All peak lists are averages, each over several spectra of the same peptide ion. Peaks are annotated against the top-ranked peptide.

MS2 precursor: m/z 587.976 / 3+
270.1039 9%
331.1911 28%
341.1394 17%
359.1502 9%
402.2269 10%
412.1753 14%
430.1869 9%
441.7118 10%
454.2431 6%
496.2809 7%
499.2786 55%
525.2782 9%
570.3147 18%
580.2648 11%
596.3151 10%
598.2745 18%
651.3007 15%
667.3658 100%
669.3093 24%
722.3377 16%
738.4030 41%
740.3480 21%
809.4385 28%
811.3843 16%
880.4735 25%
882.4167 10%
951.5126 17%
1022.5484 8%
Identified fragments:
mz,ion
331.1911,y3
402.2269,y4
499.2786,y5
570.3147,y6
667.3658,y7
738.4030,y8
809.4385,y9
880.4735,y10
951.5126,y11
1022.5484,y12
359.1502,b4
430.1869,b5
598.2745,b7
669.3093,b8
740.3480,b9
811.3843,b10
882.4167,b11
270.1039,b3-H2O
341.1394,b4-H2O
412.1753,b5-H2O
580.2648,b7-H2O
651.3007,b8-H2O
722.3377,b9-H2O
Possible peptides:
#1 ESAAAPAAAAAAAAPAPAPSK: high
Mods: none; Chemical formula: C76H124N22O26; Monoisotopic mass: 1760.9057 Da; Matched intensity: 92%

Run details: Sampled organism(s): Zea mays. Tandem mass spectra were obtained by CID.